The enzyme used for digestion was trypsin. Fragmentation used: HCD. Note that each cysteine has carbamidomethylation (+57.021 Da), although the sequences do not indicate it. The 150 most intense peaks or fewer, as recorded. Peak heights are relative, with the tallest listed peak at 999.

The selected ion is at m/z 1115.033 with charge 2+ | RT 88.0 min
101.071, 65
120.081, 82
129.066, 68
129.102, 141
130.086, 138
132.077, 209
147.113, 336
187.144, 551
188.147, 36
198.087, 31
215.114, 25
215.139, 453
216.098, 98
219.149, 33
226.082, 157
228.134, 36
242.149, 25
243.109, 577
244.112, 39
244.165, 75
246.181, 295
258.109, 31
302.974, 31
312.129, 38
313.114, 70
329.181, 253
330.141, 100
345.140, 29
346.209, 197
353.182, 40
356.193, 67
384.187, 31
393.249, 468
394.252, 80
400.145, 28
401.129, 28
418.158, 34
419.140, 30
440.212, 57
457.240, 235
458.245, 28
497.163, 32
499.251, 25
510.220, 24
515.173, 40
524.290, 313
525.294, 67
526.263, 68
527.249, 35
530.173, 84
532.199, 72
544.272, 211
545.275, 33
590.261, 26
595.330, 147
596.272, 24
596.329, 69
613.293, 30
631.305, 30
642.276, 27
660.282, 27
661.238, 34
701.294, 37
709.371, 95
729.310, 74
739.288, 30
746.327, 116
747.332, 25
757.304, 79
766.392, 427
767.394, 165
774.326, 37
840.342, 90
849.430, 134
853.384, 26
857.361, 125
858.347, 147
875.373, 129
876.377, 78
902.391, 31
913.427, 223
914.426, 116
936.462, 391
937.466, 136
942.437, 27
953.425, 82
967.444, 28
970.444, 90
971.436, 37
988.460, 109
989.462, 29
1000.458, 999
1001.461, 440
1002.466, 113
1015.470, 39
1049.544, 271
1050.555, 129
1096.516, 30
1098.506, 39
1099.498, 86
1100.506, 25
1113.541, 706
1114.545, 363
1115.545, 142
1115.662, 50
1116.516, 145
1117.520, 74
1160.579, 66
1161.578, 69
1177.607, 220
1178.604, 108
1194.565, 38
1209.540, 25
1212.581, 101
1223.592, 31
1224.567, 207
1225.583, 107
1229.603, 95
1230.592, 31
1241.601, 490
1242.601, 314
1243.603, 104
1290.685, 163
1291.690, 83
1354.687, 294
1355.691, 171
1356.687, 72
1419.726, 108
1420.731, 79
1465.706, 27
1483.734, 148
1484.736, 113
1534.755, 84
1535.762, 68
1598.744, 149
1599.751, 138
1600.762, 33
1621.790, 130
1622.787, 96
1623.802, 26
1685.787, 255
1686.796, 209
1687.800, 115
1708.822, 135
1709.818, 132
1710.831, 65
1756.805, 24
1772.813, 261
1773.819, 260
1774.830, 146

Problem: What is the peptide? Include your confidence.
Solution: TLNQSSDELQLSM(ox)GNAMFVK (secure, 99%)

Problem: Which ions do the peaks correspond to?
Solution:
* 1000.46 = y9
* 243.11 = int NQ
* 187.14 = a2
* 1241.60 = y11
* 393.25 = y3
* 215.14 = b2
* 1001.46 = y9+i
* 766.39 = y7
* 936.46 = y9-64
* 147.11 = y1
* 1242.60 = y11+i
* 524.29 = y4
* 246.18 = y2
* 1354.69 = y12
* 1049.54 = y10-64
* 1772.81 = y16
* 1773.82 = y16+i
* 1685.79 = y15
* 329.18 = b3
* 457.24 = b4
* 913.43 = y8
* 1177.61 = y11-64
* 544.27 = b5
* 1686.80 = y15+i
* 1224.57 = y11-17
* 1355.69 = y12+i
* 767.39 = y7+i
* 1290.69 = y12-64
* 1598.74 = y14
* 1483.73 = y13
* 595.33 = y5
* 858.35 = b8-17
* 1774.83 = y16+2i
* 129.10 = y1-18
* 1599.75 = y14+i
* 130.09 = y1-17
* 937.47 = y9-64+i
* 1708.82 = y16-64
* 849.43 = y8-64
* 1709.82 = y16-64+i
* 1621.79 = y15-64
* 875.37 = b8
* 1050.56 = y10-64+i
* 857.36 = b8-18
* 746.33 = b7
* 914.43 = y8+i
* 1687.80 = y15+2i
* 1484.74 = y13+i
* 1002.47 = y9+2i
* 988.46 = b9
* 1419.73 = y13-64
* 1178.60 = y11-64+i
* 1243.60 = y11+2i
* 1212.58 = b11-17
* 330.14 = int NQS
* 216.10 = int QS
* 1622.79 = y15-64+i
* 709.37 = y6
* 1229.60 = b11
* 970.44 = b9-18
* 1099.50 = b10-17
* 1534.76 = y14-64
* 1291.69 = y12-64+i
* 120.08 = imm F
* 394.25 = y3+i
* 1420.73 = y13-64+i
* 876.38 = b8+i
* 729.31 = b7-17
* 1356.69 = y12+2i
* 596.33 = y5+i
* 1535.76 = y14-64+i
* 526.26 = b5-18
* 356.19 = int LNQ
* 525.29 = y4+i
* 1710.83 = y16-64+2i
* 101.07 = imm Q
* 440.21 = b4-17
* 244.11 = int NQ+i
* 1098.51 = b10-18
* 312.13 = int NQS-18
* 971.44 = b9-17
* 228.13 = int LN
* 188.15 = a2+i
* 527.25 = b5-17
* 418.16 = int QSSD
* 545.28 = b5+i
* 1600.76 = y14+2i
* 198.09 = int QS-18
* 1223.59 = y11-18
* 631.31 = b6
* 419.14 = int SSDE
* 613.29 = b6-18
* 1096.52 = y10-17
* 989.46 = b9+i
* 458.25 = b4+i
* 942.44 = y17-17^2
* 1465.71 = y13-18
* 1623.80 = y15-64+2i
* 215.11 = int NQ-28
* 747.33 = b7+i
* 242.15 = int LQ
* 1100.51 = b10-17+i